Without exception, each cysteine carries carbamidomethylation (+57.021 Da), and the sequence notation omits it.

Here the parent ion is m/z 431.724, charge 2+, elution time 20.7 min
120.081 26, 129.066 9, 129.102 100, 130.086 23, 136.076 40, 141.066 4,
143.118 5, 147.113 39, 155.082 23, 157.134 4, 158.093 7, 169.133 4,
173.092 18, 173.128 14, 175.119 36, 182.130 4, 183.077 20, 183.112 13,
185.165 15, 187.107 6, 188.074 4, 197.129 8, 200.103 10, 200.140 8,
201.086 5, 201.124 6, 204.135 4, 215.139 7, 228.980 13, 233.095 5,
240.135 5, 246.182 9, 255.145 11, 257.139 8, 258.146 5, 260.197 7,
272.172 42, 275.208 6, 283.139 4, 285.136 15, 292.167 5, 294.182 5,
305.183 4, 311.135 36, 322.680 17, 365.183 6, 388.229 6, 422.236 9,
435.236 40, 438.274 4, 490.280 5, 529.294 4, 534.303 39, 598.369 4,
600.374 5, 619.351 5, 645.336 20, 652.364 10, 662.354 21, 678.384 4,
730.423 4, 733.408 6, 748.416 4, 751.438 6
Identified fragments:
136.08,immonium Y
158.09,y1-NH3
173.09,a2
175.12,y1
183.08,b2-H2O
201.09,b2
255.15,y2-NH3
272.17,y2
311.14,b3-H2O
435.24,y3
534.30,y4
645.34,y5-NH3
662.35,y5
733.41,y6
Possible identities:
  EAQVYPR, firm
Mods: none
Elemental formula: C38H59N11O12
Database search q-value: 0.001
Order not shown by the fragments: none

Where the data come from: Conditions of this sample: organism: Metallosphaera javensis and Candidatus Micrarchaeota ARM-1; material: whole cells; treatment: co-culture with symbiont ARM-1. Protein digestion was performed with trypsin. Fragmentation: HCD; instrument: Orbitrap Exploris 480.